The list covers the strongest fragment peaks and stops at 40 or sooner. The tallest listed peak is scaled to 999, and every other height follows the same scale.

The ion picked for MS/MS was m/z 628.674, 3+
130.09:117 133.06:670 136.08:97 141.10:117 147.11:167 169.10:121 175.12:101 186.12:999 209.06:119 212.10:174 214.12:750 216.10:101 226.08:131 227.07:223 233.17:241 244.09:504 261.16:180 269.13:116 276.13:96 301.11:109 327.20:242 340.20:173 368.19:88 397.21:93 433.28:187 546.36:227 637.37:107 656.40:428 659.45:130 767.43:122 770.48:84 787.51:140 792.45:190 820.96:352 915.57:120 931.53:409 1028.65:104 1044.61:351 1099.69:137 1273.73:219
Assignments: y1 = 147.11 | y4 = 433.28 | y5 = 546.36 | y6 = 659.45 | y7 = 787.51 | y8 = 915.57 | y9 = 1028.65 | y10 = 1099.69 | y11 = 1273.73 | y11^2+ = 637.37 | y14^2+ = 792.45 | y15^2+ = 820.96 | b2 = 244.09 | b3 = 301.11 | y1-NH3 = 130.09 | y7-NH3 = 770.48 | b2-H2O = 226.08 | b2-NH3 = 227.07 | a2 = 216.10 | int. GPN = 269.13 | int. GPNV = 368.19
Possible peptides: {"DQGPNVC(+71.04)ALQQILGTKK": 0.90}
PTMs: propionamide on C7 | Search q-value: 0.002 | Source protein: Periostin (POSTN, Q15063) | Taxon: Homo sapiens | Measured neutral mass: 1883.000 Da | Order not shown by the fragments: D1-Q2, P4-V6, G14-K16

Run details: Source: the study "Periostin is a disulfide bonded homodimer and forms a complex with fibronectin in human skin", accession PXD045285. Organism(s): Homo sapiens. Sample conditions: material: pulmonary fibroblasts; fraction: gel band 7; extract: silver-stained gel band, in-gel tryptic digest. Digestion: trypsin. Instrument: Orbitrap Eclipse; fragmentation: HCD.